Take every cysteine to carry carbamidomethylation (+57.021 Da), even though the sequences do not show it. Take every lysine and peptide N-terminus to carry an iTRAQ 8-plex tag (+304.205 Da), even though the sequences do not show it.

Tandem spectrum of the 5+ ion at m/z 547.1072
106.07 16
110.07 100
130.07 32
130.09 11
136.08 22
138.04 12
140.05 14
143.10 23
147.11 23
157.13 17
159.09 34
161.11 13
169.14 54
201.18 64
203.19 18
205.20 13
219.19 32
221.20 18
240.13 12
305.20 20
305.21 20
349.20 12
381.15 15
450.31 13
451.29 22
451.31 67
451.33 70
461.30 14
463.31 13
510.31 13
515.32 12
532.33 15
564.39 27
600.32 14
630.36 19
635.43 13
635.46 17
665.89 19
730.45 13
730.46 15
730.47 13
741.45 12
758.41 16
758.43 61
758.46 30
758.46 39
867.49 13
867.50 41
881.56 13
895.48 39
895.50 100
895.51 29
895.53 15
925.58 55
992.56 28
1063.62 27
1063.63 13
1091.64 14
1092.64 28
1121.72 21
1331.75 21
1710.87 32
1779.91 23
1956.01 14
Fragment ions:
451.31  y1+ +K
564.39  y2+ +L
758.46  b4+
895.51  b5+ +H
992.56  b6+ +P
1091.64  b7+ +V
630.36  b9++ +PA
665.89  b10++ +A
1710.87  b13+ +HQD
515.32  b2-NH3+
1779.91  b14-H2O+
730.45  a4+
1063.63  a7+
240.13  PAA internal
381.15  HQD internal
110.07  immonium H
159.09  immonium W
305.21  tag ion
Matches: {"RAPEHPVPAAHQDSWLALK": "firm"}
Modified residues: only the fixed ones
Chemical formula: C110[13C]14H195N35[15N]2O32
Error: -6.7 ppm
Bonds covered: 9 of 18
Observed mass: 2730.500 Da

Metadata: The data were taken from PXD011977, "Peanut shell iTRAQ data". organism=Arachis hypogaea. Enzymatic digestion was performed using trypsin. The spectra were recorded on TripleTOF 5600.